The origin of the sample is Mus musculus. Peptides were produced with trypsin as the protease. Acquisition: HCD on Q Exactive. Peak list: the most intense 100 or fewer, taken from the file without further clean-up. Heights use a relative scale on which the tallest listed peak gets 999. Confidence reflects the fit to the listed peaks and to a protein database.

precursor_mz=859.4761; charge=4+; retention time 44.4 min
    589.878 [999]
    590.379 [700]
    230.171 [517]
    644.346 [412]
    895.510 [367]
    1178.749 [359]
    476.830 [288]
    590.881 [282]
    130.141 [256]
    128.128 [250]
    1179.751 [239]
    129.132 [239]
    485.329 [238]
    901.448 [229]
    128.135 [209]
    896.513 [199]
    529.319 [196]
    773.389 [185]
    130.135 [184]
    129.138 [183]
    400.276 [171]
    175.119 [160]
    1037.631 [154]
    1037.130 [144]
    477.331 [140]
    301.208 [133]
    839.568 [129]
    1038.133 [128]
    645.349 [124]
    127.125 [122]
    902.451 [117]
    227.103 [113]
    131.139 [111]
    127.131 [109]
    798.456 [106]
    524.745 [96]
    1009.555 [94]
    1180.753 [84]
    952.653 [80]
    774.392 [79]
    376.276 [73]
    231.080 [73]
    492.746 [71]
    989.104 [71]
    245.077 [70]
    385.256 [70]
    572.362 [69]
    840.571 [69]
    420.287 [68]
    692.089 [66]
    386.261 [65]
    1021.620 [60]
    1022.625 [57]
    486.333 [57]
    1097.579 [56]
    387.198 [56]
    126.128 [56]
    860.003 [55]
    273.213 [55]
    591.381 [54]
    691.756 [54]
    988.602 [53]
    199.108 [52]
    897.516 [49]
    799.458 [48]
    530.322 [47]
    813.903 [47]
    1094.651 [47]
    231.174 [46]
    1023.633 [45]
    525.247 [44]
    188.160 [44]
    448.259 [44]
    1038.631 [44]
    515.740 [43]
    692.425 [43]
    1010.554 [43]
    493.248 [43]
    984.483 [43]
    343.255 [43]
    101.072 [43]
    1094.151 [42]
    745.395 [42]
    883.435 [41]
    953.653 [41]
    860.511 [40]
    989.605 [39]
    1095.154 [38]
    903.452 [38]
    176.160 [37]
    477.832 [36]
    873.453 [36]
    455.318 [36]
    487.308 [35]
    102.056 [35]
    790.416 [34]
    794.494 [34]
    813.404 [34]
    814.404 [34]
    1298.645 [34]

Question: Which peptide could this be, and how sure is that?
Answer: (tmt)-AVEDEQM(ox)TVNPPEK(tmt)VDPELPK(tmt)PLR
Probability: 0.99
Other possibilities: none

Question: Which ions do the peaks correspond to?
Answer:
175.119 y1 +R
385.256 y3 +PL
839.568 y5 +PK(tmt)
420.287 y5(2+)
952.653 y6 +L
476.830 y6(2+)
1178.749 y8 +PE
589.878 y8(2+)
988.602 y13(2+)
1037.130 y14(2+) +P
691.756 y14(3+)
1094.151 y15(2+) +N
301.208 b1 +(tmt)-A
400.276 b2 +V
529.319 b3 +E
644.346 b4 +D
773.389 b5 +E
901.448 b6 +Q
883.435 b6-H2O
984.483 b7-CH4SO
1298.645 b10-CH4SO
273.213 a1
745.395 a5
873.453 a6
199.108 internal PE-CO
227.103 internal PE
245.077 internal ED
455.318 internal PK(tmt)
487.308 internal EK(tmt)
572.362 internal K(tmt)VD
794.494 internal PELPK(tmt)
798.456 internal PEK(tmt)VD
895.510 internal PPEK(tmt)VD
101.072 Q immonium
102.056 E immonium
230.171 tag ion
126.128 reporter
127.125 reporter
127.131 reporter
128.128 reporter
128.135 reporter
129.132 reporter
129.138 reporter
130.135 reporter
130.141 reporter
131.139 reporter
231.174 tag ion isotope
477.331 y6(2+) isotope
477.832 y6(2+) 2nd isotope
530.322 b3 isotope
590.379 y8(2+) isotope
590.881 y8(2+) 2nd isotope
591.381 y8(2+) 3rd isotope
645.349 b4 isotope
692.089 y14(3+) isotope
692.425 y14(3+) 2nd isotope
774.392 b5 isotope
799.458 internal PEK(tmt)VD isotope
840.571 y5 isotope
896.513 internal PPEK(tmt)VD isotope
897.516 internal PPEK(tmt)VD 2nd isotope
902.451 b6 isotope
903.452 b6 2nd isotope
953.653 y6 isotope
989.104 y13(2+) isotope
989.605 y13(2+) 2nd isotope
1037.631 y14(2+) isotope
1038.133 y14(2+) 2nd isotope
1038.631 y14(2+) 3rd isotope
1094.651 y15(2+) isotope
1095.154 y15(2+) 2nd isotope
1179.751 y8 isotope
1180.753 y8 2nd isotope

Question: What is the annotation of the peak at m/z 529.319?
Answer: What appears at m/z 529.319 is b3, namely the first 3 residues (AVE), charge 1+.

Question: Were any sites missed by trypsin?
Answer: 1; cleavage was missed after K14.

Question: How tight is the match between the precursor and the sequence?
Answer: m/z (calc) = 859.4757; error = +0.5 ppm.